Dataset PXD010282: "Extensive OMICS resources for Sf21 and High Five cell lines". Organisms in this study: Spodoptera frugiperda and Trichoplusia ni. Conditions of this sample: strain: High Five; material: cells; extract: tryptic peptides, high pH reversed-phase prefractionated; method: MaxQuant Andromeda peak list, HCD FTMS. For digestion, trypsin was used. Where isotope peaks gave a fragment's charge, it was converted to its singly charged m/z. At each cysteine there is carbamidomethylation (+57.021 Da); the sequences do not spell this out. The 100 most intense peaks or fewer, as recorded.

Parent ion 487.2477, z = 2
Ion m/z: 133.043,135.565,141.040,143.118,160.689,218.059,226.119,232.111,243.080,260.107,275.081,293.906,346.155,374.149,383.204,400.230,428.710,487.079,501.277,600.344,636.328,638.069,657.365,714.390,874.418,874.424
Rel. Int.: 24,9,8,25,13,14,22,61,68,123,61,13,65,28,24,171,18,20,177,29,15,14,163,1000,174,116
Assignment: VCGGVTPGAR, almost certain
Molecular formula: C39H68N14O13S
Protein's organism: Trichoplusia ni
Residues the ladder does not order: P7-R10
Annotated peaks: y8 (714.390), y5 (501.277), y9 (874.418), y4 (400.230), y7 (657.365), b2 (260.107), a4 (346.155), CGG internal (275.081), a2 (232.111), y6 (600.344), b4 (374.149), y4-NH3 (383.204), imm(C(cam)) (133.043), PGA internal (226.119), y9-H2O++ (428.710), CG internal (218.059)